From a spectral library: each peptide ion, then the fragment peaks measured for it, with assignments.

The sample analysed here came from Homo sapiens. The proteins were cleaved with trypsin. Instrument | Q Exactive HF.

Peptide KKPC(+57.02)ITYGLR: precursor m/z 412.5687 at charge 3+
110.072[0.262]|115.087[0.080]|129.102[0.641] [b(2)++]|130.086[0.090]|
136.076[0.567] [Imm-Y]|142.378[0.072]|143.118[0.108]|147.113[0.150]|
158.092[0.084] [y(1)-NH3+]|160.944[0.062]|175.119[0.530] [y(1)+]|180.982[0.066]|
218.609[0.069]|225.158[0.067]|253.608[0.063]|258.091[0.269] [int. PC(+57.02)]|
275.117[0.133]|291.674[0.317]|328.199[0.062] [y(3)-NH3+]|345.224[0.449] [y(3)+]|
350.220[0.087]|364.167[0.071]|407.899[0.085]|414.181[0.074]|
449.271[0.093]|491.260[0.081] [y(4)-NH3+]|505.287[0.094]|508.288[1.000] [y(4)+]|
609.336[0.742] [y(5)+]|610.332[0.090]|722.420[0.094] [y(6)+]|843.266[0.068]|
1001.493[0.074]|1021.551[0.067]|1143.890[0.065]
Match probability: 0.99

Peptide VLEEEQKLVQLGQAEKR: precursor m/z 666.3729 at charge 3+
101.071[0.115] [Imm-Q]|129.102[0.339]|136.076[0.111]|173.128[0.303]|
175.119[0.272] [y(1)+]|185.165[1.000] [a(2)+]|201.123[0.162]|213.160[0.417] [b(2)+]|
240.133[0.051]|241.082[0.067]|243.134[0.150] [int. LE]|244.092[0.057]|
303.214[0.298] [y(2)+]|306.021[0.066]|344.690[0.051] [y(6)++]|444.206[0.051]|
503.293[0.135] [y(4)+]|532.325[0.527]|557.303[0.051]|566.307[0.066]|
635.386[0.105] [y(11)++]|688.373[0.530] [y(6)+]|690.901[0.123] [y(12)-NH3++]|757.374[0.068]|
763.935[0.051] [y(13)++]|775.440[0.126]|800.404[0.062]|801.462[0.336] [y(7)+]|
828.448[0.176]|883.971[0.115] [y(15)-H2O++]|884.469[0.145] [y(15)-NH3++]|892.975[0.525] [y(15)++]|
929.518[0.314] [y(8)+]|930.510[0.113]|949.501[0.143]|950.016[0.131]|
969.525[0.106] [b(8)+]|1028.589[0.224] [y(9)+]|1029.575[0.107]|1141.664[0.220] [y(10)+]
Match probability: 0.99

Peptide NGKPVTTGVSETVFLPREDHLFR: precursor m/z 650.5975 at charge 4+
110.072[0.491] [Imm-H]|120.081[0.277] [Imm-F]|129.102[0.860]|130.065[0.149]|
136.076[0.266]|147.113[0.148]|159.078[0.127] [int. TG]|159.092[0.360]|
173.129[0.139] [int. VT-CO]|175.119[0.357] [y(1)+]|201.123[0.132] [int. VT]|219.133[0.150]|
244.166[0.117]|283.140[0.120] [b(3)-NH3+]|305.979[0.190]|369.201[0.113] [b(8)-H2O++]|
382.188[0.142]|528.778[0.439]|535.279[0.217] [y(8)++]|572.331[0.574] [y(4)+]|
591.818[0.146] [y(9)++]|665.356[0.944] [y(10)++]|714.886[0.404] [y(11)++]|720.343[0.145]|
755.405[0.525] [b(8)+]|765.415[0.862] [y(12)++]|789.380[0.116]|806.405[0.116]|
821.394[0.122]|829.941[0.553] [y(13)++]|830.429[0.325]|854.465[0.132] [b(9)+]|
864.446[0.118] [y(14)-H2O++]|864.940[0.265] [y(14)-NH3++]|873.458[1.000] [y(14)++]|922.987[0.125] [y(15)++]|
951.494[0.270] [y(16)++]|1052.537[0.110] [y(18)++]|1081.609[0.112]|1174.572[0.141]
Match probability: 0.99

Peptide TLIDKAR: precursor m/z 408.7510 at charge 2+
101.072[0.058]|129.103[0.040]|142.123[0.025]|143.118[0.043]|
161.003[0.148]|169.133[0.022]|175.119[0.109] [y(1)+]|187.144[1.000] [a(2)+]|
199.181[0.043]|215.140[0.236] [b(2)+]|221.006[0.151]|246.156[0.035] [y(2)+]|
301.685[0.115] [y(5)++]|314.992[0.128]|357.222[0.028] [y(3)-NH3+]|358.227[0.066] [y(6)++]|
374.251[0.336] [y(3)+]|399.747[0.019] [parent-H2O++]|472.251[0.027] [y(4)-NH3+]|489.278[0.378] [y(4)+]|
585.334[0.043] [y(5)-NH3+]|602.363[0.667] [y(5)+]|715.444[0.034] [y(6)+]
Match probability: 0.99

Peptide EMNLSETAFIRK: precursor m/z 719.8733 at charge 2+
110.071[0.379]|129.103[0.053] [y(1)-H2O+]|167.081[0.073]|183.149[0.212]|
185.091[0.133]|200.139[0.362] [int. NL-CO]|211.144[0.214]|215.085[0.116]|
228.135[0.248] [int. NL]|233.095[0.239] [a(2)+]|243.080[0.215] [b(2)-H2O+]|261.089[0.186] [b(2)+]|
316.186[0.156]|357.123[0.545] [b(3)-H2O+]|359.173[0.045] [int. MNL]|369.186[0.046]|
375.132[0.252] [b(3)+]|548.285[0.190]|562.284[0.172]|563.365[0.141] [y(4)+]|
589.829[0.057] [y(10)++]|610.810[0.043]|634.403[0.138] [y(5)+]|735.453[0.301] [y(6)+]|
735.574[0.046]|823.424[0.202]|864.491[0.308] [y(7)+]|895.462[0.049]|
929.482[0.051]|951.525[1.000] [y(8)+]|952.516[0.125]|986.507[0.306]|
1008.546[0.056]|1064.601[0.174] [y(9)+]|1079.574[0.154]|1095.564[0.138]|
1123.565[0.289]|1161.618[0.047] [y(10)-NH3+]|1178.645[0.156] [y(10)+]|1210.629[0.069]
Match probability: 0.99